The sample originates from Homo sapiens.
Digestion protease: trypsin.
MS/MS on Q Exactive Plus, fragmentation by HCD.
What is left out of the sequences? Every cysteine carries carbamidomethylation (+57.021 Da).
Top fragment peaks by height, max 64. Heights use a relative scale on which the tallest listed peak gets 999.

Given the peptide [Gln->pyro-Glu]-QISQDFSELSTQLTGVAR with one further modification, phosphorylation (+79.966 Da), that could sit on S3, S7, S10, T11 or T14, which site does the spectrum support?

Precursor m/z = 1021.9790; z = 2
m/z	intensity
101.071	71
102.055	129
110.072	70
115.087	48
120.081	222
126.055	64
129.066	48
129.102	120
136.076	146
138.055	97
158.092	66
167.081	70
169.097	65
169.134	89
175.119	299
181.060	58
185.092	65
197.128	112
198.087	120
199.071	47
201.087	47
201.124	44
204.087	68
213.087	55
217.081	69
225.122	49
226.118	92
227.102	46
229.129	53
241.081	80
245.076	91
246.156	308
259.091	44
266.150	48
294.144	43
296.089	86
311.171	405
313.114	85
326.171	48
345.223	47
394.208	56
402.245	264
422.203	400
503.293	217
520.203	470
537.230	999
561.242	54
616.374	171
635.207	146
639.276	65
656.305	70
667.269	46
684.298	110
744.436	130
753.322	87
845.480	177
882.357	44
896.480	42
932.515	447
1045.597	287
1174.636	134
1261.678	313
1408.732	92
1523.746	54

The residue carrying it is S3: [Gln->pyro-Glu]-QIS[Phospho]QDFSELSTQLTGVAR. Placement on S3 fits b5+ at 635.207, y12+ at 1261.678 and y13+ at 1408.732; placement on S7 does not. y9+ at 932.515, y10+ at 1045.597 and y12+ at 1261.678 can be explained by S3 but not by S10. Modification at S3 explains y9+ at 932.515, y10+ at 1045.597 and y12+ at 1261.678; modification at T11 does not.

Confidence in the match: very high, 99%
Peak labels: Q immonium at 101.071; E immonium at 102.055; F immonium at 120.081; y1-NH3+ at 158.092; y1+ at 175.119; a2+ at 197.128; internal SE-H2O at 199.071; internal LS at 201.124; internal SE at 217.081; b2+ at 225.122; y2-NH3+ at 229.129; y2+ at 246.156; b3-H3PO4+ at 294.144; y3+ at 345.223; y4+ at 402.245; b4-H3PO4+ at 422.203; y5+ at 503.293; b5-H3PO4+ at 537.230; y6+ at 616.374; b5+ at 635.207; b6-H3PO4+ at 684.298; y7+ at 744.436; y8+ at 845.480; y9+ at 932.515; y10+ at 1045.597; y11+ at 1174.636; y12+ at 1261.678; y13+ at 1408.732; y14+ at 1523.746